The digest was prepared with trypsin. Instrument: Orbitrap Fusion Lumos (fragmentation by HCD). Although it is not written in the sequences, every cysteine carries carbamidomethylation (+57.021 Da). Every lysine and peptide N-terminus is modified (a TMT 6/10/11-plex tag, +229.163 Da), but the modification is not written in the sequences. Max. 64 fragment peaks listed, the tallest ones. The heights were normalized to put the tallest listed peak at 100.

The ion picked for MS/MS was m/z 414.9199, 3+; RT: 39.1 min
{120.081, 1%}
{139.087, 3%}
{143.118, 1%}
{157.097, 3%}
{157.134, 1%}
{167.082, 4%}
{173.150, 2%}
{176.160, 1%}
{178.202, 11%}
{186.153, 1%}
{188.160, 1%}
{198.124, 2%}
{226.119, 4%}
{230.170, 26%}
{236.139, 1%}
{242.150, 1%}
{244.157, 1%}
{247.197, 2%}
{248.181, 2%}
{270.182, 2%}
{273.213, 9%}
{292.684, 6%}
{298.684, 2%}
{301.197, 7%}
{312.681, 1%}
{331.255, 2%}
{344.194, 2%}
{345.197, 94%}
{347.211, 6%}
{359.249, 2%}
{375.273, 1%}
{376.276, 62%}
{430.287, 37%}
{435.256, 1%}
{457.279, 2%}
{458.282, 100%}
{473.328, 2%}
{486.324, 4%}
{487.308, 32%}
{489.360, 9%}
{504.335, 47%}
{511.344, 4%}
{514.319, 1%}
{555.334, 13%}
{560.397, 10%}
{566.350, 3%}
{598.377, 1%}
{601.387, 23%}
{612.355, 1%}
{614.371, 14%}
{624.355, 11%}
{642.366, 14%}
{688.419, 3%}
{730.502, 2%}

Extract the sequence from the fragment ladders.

The uncharged mass of the precursor at m/z 414.9199 (3+) is 1241.738 Da.

The y series goes from the C-terminus, and its starting value is water plus a proton (19.018):
y1 376.276: +357.258 = K(+229.16)
y2 504.335: +128.059 = Q
y3 601.387: +97.052 = P
y4 688.419: +87.032 = S
The gap from the last y ion to the whole peptide (MH+) is 554.33, which corresponds to a gap of unknown composition

b series from the N-terminal end, starting value H+ (1.007):
b1 345.197: +344.190 = D with the terminal +229.16
b2 458.282: +113.085 = L/I
b3 555.334: +97.052 = P
b4 642.366: +87.032 = S
How far from the last b ion to MH+ minus water? 582.37 = a gap of unknown composition

The match is the peptide DLPSPQK. Its calculated mass is 1241.739 Da. The ladders do not distinguish L from I.

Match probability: 0.99
Peak assignments:
ion	m/z
PQ-CO internal	198.124
PQ internal	226.119
tag ion	230.170
y2-NH3^2	244.157
y3-NH3^2	292.684
y3^2	301.197
b1	345.197
y1-NH3	359.249
y1	376.276
a2	430.287
b2	458.282
y2-H2O	486.324
y2-NH3	487.308
y2	504.335
b3	555.334
y3	601.387
a4	614.371
b4-H2O	624.355
b4	642.366
y4	688.419